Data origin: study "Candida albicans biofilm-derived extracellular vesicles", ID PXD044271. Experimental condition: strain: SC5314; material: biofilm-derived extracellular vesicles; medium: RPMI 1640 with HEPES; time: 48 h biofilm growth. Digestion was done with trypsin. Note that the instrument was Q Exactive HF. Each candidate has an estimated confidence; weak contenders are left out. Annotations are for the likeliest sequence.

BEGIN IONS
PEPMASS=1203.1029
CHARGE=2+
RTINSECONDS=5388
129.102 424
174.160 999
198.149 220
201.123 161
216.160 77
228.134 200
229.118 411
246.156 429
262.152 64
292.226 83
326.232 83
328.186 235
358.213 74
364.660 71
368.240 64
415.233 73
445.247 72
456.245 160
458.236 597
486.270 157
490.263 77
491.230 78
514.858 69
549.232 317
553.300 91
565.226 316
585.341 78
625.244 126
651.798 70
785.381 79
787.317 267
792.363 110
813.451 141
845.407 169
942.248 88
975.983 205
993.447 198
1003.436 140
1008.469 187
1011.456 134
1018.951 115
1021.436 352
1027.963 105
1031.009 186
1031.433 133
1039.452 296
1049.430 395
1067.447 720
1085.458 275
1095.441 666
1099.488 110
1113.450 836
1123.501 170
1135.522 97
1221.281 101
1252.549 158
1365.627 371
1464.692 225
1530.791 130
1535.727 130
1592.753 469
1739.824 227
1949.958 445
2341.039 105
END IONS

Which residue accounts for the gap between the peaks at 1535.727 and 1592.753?
The gap is 57.026, which matches glycine (G), residue mass 57.021.

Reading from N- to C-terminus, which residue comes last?
Arginine [R].

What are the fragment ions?
246.156: y2
458.236: y4
845.407: y8
1008.469: y9
1123.501: y10
1252.549: y11
1365.627: y12
1464.692: y13
1535.727: y14
1592.753: y15
1739.824: y16
1949.958: y18
229.118: b2
328.186: b3
456.245: b4
553.300: b5
813.451: b7
1031.009: y19-17^2
201.123: a2
228.134: int GAV
358.213: int PLF
415.233: int PLFG
486.270: int QPLF
585.341: int PLFGAV

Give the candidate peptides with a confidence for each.
DLVQPLFGAVLEDYSSNVPDAR, probability 99%

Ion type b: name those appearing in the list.
b2, b3, b4, b5 and b7.

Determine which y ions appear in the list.
y2, y4, y8, y9, y10, y11, y12, y13, y14, y15, y16 and y18.

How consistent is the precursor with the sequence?
Calculated m/z: 1203.1028; error: +0.1 ppm.